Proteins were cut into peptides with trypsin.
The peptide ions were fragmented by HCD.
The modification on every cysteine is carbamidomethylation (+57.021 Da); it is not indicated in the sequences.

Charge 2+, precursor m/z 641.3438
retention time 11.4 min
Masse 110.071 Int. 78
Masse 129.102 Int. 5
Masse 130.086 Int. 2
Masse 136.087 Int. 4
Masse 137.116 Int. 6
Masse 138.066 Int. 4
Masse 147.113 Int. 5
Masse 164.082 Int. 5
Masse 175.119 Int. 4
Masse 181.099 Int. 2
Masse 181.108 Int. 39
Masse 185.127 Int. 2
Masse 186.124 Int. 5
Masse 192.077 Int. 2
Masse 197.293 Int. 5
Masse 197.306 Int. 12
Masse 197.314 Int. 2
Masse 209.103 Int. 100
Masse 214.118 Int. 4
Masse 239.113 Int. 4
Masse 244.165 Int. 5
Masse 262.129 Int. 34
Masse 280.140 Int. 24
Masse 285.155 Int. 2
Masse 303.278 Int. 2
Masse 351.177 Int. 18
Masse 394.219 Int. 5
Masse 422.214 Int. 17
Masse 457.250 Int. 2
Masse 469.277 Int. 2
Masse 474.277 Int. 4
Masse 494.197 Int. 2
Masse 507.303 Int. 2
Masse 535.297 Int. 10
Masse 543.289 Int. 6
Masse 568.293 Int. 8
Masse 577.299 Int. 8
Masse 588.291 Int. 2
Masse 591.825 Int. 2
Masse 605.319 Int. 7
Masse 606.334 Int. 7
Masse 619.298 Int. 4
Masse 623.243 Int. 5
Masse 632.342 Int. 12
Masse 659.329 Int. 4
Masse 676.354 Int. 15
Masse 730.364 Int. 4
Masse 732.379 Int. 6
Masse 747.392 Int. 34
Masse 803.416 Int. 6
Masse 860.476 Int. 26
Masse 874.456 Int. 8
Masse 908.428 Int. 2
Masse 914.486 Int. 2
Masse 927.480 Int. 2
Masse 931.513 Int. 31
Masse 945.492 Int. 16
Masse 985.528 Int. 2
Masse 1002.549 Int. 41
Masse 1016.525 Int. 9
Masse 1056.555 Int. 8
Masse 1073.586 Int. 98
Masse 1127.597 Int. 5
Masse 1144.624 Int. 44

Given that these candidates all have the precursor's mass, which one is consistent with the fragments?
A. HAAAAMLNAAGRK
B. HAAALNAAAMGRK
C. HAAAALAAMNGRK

C, HAAAALAAMNGRK.

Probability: 99%
Ion assignments: 147.11 [y1], 474.28 [y4], 605.32 [y5], 676.35 [y6], 747.39 [y7], 860.48 [y8], 931.51 [y9], 1002.55 [y10], 1073.59 [y11], 1144.62 [y12], 209.10 [b2], 280.14 [b3], 351.18 [b4], 422.21 [b5], 535.30 [b6], 606.33 [b7], 568.29 [b12 2+], 129.10 [y1-H2O], 130.09 [y1-NH3], 457.25 [y4-NH3], 588.29 [y5-NH3], 659.33 [y6-NH3], 730.36 [y7-NH3], 914.49 [y9-NH3], 985.53 [y10-NH3], 1056.56 [y11-NH3], 1127.60 [y12-NH3], 262.13 [b3-H2O], 181.11 [a2], 394.22 [a5], 507.30 [a6], 632.34 [p-H2O 2+], 185.13 [int. AL], 214.12 [int. AAA], 285.16 [int. AAAA], 110.07 [imm H]